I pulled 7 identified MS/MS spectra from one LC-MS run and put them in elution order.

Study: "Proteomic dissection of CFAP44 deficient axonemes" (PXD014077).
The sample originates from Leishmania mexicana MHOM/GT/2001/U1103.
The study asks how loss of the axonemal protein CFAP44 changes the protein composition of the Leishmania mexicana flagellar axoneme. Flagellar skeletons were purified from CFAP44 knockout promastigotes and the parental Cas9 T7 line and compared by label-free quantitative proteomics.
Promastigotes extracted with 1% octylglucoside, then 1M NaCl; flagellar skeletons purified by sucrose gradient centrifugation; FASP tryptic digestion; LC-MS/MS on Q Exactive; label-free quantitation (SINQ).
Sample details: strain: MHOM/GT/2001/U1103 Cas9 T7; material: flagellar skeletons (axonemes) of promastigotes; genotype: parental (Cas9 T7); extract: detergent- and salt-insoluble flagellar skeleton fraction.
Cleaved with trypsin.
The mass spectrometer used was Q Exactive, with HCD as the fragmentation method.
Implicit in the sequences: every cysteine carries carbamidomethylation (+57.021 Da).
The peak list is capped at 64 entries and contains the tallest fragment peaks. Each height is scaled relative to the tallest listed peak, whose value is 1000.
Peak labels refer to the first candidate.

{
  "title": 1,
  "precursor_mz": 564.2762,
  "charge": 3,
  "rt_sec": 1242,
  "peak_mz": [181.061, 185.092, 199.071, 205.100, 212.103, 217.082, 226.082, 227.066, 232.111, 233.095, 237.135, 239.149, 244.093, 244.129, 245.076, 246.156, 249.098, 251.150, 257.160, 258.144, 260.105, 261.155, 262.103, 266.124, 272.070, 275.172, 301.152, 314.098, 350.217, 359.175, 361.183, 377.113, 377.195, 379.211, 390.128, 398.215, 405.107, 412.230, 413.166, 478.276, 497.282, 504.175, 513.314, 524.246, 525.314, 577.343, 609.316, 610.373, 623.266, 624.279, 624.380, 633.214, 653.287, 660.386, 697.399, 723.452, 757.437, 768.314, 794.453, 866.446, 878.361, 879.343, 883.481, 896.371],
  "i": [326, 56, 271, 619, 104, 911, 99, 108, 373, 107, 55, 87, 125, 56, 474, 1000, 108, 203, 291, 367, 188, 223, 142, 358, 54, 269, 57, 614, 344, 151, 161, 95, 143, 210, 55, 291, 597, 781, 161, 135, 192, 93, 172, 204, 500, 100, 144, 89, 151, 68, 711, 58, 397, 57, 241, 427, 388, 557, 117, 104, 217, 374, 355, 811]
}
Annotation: 244.129 y2-NH3+; 261.155 y2+; 398.215 y3+; 497.282 y4+; 610.373 y5+; 623.266 b5+; 697.399 y6+; 794.453 y7+; 878.361 b8-H2O+; 879.343 b8-NH3+; 896.371 b8+
Peptide: KSEYDESGPSIVHNK isolated at M+1 (confidence 99%)
Bond coverage: 7 of 14
From protein: Actin (LMXM_04_1230, E9AKA4)

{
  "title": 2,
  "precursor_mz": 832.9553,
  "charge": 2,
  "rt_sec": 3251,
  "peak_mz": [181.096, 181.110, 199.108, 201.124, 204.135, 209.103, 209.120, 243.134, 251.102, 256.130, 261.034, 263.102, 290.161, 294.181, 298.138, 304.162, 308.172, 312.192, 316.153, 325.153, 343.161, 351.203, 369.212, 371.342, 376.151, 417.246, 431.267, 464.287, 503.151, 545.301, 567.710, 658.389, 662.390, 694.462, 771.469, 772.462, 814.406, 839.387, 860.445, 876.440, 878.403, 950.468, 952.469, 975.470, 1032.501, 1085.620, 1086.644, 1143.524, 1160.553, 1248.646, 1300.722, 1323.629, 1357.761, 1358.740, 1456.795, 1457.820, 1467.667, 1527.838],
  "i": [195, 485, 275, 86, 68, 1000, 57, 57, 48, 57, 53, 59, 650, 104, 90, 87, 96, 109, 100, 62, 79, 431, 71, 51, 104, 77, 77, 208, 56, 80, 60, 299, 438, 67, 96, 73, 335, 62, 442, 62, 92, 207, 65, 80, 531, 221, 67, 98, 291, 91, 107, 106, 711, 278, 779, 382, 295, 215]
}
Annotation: 181.110 a2+; 209.103 b2+; 243.134 LE internal; 290.161 b3-H2O+; 304.162 y2+; 308.172 b3+; 417.246 y3+; 771.469 y7+; 876.440 b11-H2O+; 1085.620 y11+; 1248.646 b15+; 1300.722 y14+; 1357.761 y15+; 1456.795 y16+; 1527.838 y17+
Peptide: HAVGGGTGSGLGALLLER (confidence 90%)
Bond coverage: 8 of 17

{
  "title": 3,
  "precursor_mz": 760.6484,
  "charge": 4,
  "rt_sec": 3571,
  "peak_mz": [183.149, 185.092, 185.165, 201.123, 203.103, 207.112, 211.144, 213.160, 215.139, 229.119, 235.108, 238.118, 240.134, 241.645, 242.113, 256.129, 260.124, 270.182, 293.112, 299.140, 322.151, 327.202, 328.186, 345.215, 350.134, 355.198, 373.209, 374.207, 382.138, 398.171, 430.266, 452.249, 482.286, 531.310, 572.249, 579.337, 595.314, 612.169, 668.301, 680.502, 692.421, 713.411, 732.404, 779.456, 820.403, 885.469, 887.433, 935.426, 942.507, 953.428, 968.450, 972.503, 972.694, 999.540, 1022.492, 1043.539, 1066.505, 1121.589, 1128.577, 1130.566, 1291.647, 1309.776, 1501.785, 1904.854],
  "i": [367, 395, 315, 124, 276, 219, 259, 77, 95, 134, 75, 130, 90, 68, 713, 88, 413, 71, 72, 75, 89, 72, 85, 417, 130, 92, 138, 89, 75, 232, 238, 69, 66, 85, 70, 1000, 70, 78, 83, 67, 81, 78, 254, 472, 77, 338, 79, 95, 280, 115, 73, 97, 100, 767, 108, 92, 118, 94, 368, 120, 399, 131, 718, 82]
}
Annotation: 183.149 PI-CO internal; 185.092 b2-H2O+; 185.165 IV-CO internal; 201.123 VT internal; 203.103 b2+; 211.144 PI internal; 213.160 IV internal; 229.119 LD internal; 241.645 y4++; 242.113 b3-H2O+; 260.124 b3+; 270.182 GIV internal; 293.112 YE internal; 328.186 VLD internal; 345.215 a4+; 350.134 YEG internal; 355.198 b4-H2O+; 373.209 b4+; 374.207 PIY internal; 482.286 y4+; 579.337 y5+; 692.421 y6+; 779.456 y7+; 942.507 y8+; 999.540 y9+; 1128.577 y10+; 1130.566 b22++; 1291.647 y11+; 1501.785 y13+
Peptide: TTGIVLDAGDGVTHTVPIYEGYSLPHAVR isolated at M+1 (confidence 90%)
Bond coverage: 12 of 28
From protein: Actin (LMXM_04_1230, E9AKA4)

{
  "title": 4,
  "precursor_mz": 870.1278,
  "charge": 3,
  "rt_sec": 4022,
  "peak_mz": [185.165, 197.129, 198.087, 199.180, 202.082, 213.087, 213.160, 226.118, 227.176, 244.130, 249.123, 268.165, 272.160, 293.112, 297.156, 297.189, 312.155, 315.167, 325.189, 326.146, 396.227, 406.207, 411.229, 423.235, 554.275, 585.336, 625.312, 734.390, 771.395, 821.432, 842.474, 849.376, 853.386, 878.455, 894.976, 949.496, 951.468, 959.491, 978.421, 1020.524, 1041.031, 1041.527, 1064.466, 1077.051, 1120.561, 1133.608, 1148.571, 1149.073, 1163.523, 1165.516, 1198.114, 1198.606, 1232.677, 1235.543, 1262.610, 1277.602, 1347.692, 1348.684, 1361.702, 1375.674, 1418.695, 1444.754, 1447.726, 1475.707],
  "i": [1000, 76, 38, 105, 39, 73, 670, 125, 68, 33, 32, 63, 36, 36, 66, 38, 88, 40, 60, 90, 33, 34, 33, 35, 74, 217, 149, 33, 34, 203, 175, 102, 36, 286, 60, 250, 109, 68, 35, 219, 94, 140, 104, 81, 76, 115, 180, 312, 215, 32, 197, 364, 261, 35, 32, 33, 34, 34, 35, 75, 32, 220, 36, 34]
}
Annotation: 185.165 a2+; 197.129 PV internal; 213.087 PD internal; 213.160 b2+; 226.118 AGP internal; 244.130 VGS internal; 249.123 FT internal; 268.165 PVA internal; 293.112 YE internal; 297.156 AAGP internal; 312.155 PDV internal; 315.167 VGSA internal; 325.189 AGPV internal; 406.207 y3-NH3+; 423.235 y3+; 554.275 y4+; 625.312 y5+; 821.432 y7+; 878.455 y8+; 894.976 y17++; 949.496 y9+; 959.491 y18++; 1020.524 y10+; 1041.031 y19++; 1041.527 y19++ isotope; 1133.608 y11+; 1148.571 y22++; 1149.073 y22++ isotope; 1198.114 y23++; 1198.606 y23++ isotope; 1232.677 y12+; 1347.692 y13+; 1348.684 y13+ isotope; 1375.674 b13+; 1444.754 y14+
Peptide: VIVGSAYETSRPDVLAAGPVAMFTR isolated at M+1 (confidence 99%)
Bond coverage: 16 of 24
From protein: Cilia- and flagella-associated protein 61 N-terminal domain-containing protein (LMXM_26_0650, E9AY44)

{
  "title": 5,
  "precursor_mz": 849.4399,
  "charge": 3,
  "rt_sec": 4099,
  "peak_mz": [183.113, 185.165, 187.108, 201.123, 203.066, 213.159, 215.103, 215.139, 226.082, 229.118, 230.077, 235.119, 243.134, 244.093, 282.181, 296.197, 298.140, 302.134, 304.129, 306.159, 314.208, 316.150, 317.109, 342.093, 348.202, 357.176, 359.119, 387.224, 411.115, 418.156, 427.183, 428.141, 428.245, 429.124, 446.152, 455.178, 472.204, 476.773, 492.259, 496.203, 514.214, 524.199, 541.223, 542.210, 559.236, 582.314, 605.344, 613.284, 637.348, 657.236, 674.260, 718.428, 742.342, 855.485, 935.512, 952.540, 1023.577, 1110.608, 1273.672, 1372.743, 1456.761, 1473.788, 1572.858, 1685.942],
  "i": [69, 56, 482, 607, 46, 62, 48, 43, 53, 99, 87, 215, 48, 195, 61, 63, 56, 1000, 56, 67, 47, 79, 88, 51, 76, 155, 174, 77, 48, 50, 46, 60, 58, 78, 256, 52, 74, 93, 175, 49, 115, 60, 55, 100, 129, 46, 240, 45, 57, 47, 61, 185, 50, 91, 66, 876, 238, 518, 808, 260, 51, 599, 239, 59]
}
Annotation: 183.113 IS-H2O internal; 185.165 LV-CO internal; 187.108 b2+; 201.123 IS internal; 203.066 SD internal; 213.159 LV internal; 215.103 VD internal; 215.139 EL-CO internal; 226.082 NE-H2O internal; 229.118 DI internal; 230.077 DN internal; 235.119 PH internal; 243.134 EL internal; 244.093 NE internal; 296.197 LVT-H2O internal; 298.140 DIS-H2O internal; 302.134 b3+; 306.159 y2+; 314.208 LVT internal; 316.150 DIS internal; 317.109 SDN internal; 348.202 PHI internal; 357.176 NEL internal; 359.119 DNE internal; 428.245 y7++; 446.152 SDNE internal; 472.204 DNEL internal; 476.773 y8++; 492.259 y4+; 605.344 y5+; 718.428 y6+; 855.485 y7+; 935.512 y8-NH3+; 952.540 y8+; 1023.577 y9+; 1110.608 y10+; 1273.672 y11+; 1372.743 y12+; 1456.761 y13-NH3+; 1473.788 y13+; 1572.858 y14+; 1685.942 y15+
Peptide: SVDISDNELVTVYSAPHIISVMR isolated at M+1 (confidence 98%)
Bond coverage: 15 of 22
From protein: EF-hand domain-containing protein (LMXM_24_1560, E9AX01)

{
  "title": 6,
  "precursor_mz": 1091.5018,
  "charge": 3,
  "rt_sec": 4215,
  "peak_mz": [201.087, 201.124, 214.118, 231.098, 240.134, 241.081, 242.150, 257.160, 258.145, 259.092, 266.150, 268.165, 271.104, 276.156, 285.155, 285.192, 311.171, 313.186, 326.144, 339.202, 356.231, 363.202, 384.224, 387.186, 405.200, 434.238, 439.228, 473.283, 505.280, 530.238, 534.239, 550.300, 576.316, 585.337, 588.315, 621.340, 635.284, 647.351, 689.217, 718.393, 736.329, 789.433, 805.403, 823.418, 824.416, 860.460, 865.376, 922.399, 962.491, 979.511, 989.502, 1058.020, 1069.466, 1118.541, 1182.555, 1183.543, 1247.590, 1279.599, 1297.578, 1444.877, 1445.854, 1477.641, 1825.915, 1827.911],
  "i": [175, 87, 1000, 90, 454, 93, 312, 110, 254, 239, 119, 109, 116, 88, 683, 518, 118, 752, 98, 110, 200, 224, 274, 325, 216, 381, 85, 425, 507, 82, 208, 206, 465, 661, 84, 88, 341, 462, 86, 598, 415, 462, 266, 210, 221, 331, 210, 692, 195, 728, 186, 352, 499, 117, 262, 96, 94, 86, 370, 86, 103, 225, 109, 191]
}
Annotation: 214.118 b3+; 240.134 PAA internal; 242.150 AAV internal; 258.145 y2-H2O+; 266.150 APP internal; 268.165 VAP internal; 276.156 y2+; 285.155 AAAA internal; 285.192 a4+; 311.171 PAAA internal; 313.186 b4+; 339.202 AVAP internal; 356.231 a5+; 363.202 APPP internal; 384.224 b5+; 387.186 y3-H2O+; 405.200 y3+; 434.238 PPPAA internal; 505.280 PPPAAA internal; 534.239 y4+; 635.284 y5+; 736.329 y6+; 865.376 y7+; 922.399 y8+; 1069.466 y9+; 1182.555 y10+; 1297.578 y11+
Peptide: AAAVAPPPAAAAAAAAEEEDDIDLFGETTEEEK isolated at M+2 (confidence 90%)
Bond coverage: 13 of 32

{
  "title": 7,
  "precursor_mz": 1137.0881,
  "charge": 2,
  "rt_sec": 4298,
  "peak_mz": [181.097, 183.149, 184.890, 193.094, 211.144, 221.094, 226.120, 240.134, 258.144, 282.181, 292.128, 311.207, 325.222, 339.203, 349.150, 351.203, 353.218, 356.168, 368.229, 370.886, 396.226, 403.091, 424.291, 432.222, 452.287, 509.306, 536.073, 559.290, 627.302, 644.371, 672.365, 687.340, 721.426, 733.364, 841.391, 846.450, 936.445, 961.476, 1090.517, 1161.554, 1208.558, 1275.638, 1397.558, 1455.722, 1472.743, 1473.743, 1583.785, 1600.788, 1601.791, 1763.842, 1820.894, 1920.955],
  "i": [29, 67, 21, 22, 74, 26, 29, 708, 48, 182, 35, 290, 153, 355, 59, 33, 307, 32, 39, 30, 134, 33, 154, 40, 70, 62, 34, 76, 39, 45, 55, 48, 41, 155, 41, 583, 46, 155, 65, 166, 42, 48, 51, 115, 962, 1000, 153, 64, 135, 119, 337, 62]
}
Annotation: 183.149 a2+; 211.144 b2+; 221.094 GY internal; 226.120 QP internal; 240.134 PAA internal; 282.181 b3+; 292.128 YQ internal; 325.222 a4+; 339.203 PAAV internal; 349.150 GYQ internal; 353.218 b4+; 396.226 PAAVG internal; 424.291 a5+; 432.222 y3+; 452.287 b5+; 509.306 b6+; 559.290 PAAVGY internal; 627.302 PTLAED internal; 644.371 a7+; 672.365 b7+; 733.364 y6+; 846.450 y7+; 961.476 y8+; 1090.517 y9+; 1161.554 y10+; 1455.722 y13-NH3+; 1472.743 y13+; 1473.743 y13+ isotope; 1583.785 y14-NH3+; 1600.788 y14+; 1601.791 y14+ isotope; 1820.894 y16+
Peptide: IPAAVGYQPTLAEDLGMLQER isolated at M+1 (confidence 99%)
Bond coverage: 13 of 20